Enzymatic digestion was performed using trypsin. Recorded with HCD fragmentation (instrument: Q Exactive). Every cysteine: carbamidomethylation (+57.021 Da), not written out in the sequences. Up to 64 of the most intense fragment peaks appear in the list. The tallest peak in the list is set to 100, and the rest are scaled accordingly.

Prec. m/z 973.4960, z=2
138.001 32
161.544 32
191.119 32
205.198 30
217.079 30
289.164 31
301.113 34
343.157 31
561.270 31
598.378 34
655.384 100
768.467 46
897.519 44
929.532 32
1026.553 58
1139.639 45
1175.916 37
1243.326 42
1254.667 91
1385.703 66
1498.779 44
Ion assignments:
289.164: y_2
598.378: y_5
655.384: y_6
768.467: y_7
897.519: y_8
1026.553: y_9
1139.639: y_10
1254.667: y_11
1385.703: y_12
1498.779: y_13
561.270: b_5
191.119: a_2
301.113: internal-AND
343.157: internal-NDL
ID: FANDLMDLEELGPLVNR [90%]
Molecular formula: C85H136N22O28S | Share of listed intensity explained: 75% | Bond coverage: 10 of 16 | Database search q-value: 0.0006 | Precursor neutral mass: 1944.977 Da